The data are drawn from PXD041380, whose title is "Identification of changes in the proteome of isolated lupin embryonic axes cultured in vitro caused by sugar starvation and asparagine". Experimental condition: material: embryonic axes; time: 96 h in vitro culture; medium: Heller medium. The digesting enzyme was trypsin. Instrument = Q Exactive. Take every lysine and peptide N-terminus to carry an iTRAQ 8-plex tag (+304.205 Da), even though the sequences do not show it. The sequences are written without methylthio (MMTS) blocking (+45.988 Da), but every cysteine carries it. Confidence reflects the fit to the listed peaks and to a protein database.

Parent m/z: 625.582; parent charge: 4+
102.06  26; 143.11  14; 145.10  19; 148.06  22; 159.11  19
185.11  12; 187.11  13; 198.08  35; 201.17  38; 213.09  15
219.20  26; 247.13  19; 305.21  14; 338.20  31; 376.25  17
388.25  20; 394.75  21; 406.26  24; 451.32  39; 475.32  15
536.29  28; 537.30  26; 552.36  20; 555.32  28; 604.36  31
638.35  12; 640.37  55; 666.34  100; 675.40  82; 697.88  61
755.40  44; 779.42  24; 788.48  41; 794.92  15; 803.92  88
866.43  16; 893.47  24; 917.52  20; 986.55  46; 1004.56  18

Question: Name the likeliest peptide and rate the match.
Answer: {"TMEINPDN[+0.9840]GIMEELRK": "secure, 99%"}

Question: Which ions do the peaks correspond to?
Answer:
m/z 305.21: intact tag
m/z 406.26: b1
m/z 451.32: y1
m/z 536.29: y11^3
m/z 537.30: b2
m/z 555.32: y6^2
m/z 638.35: a3
m/z 640.37: y8^2
m/z 666.34: b3
m/z 697.88: y9^2
m/z 755.40: y10^2
m/z 794.92: y11-18^2
m/z 803.92: y11^2
m/z 893.47: b5